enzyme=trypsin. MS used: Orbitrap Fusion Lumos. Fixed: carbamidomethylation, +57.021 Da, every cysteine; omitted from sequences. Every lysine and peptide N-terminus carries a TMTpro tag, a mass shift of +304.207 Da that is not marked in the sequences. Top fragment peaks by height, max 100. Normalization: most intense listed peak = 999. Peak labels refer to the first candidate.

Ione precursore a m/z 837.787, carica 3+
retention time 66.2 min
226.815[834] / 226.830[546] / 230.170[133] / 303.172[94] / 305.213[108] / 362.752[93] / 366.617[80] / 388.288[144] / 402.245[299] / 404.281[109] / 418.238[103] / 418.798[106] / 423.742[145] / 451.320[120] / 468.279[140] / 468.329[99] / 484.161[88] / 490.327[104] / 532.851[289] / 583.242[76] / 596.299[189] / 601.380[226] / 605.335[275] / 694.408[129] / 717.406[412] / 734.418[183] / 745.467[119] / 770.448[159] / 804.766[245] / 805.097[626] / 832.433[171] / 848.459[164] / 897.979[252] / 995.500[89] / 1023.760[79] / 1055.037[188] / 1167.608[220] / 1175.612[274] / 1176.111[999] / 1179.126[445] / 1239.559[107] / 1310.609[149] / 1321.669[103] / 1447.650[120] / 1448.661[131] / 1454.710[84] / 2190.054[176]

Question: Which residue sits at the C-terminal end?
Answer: Valine, i.e. V.

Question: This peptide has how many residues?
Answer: 16 residues in total.

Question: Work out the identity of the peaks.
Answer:
y4	418.238
y6 +LW	717.406
y7 +D	832.433
y8 +Y	995.500
y10 +DE	1239.559
y11 +A	1310.609
y12 +H	1447.650
b1 +V	404.281
b2^2 +K	418.798
b3^2 +V	468.329
b4^2 +E	532.851
b5^2 +H	601.380
b7^2 +AD	694.408
b10^2 +EYD	897.979
whole tag	305.213
y12+i	1448.661

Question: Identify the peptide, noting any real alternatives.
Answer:
* VKVEHADEYDLWGSRV - 99%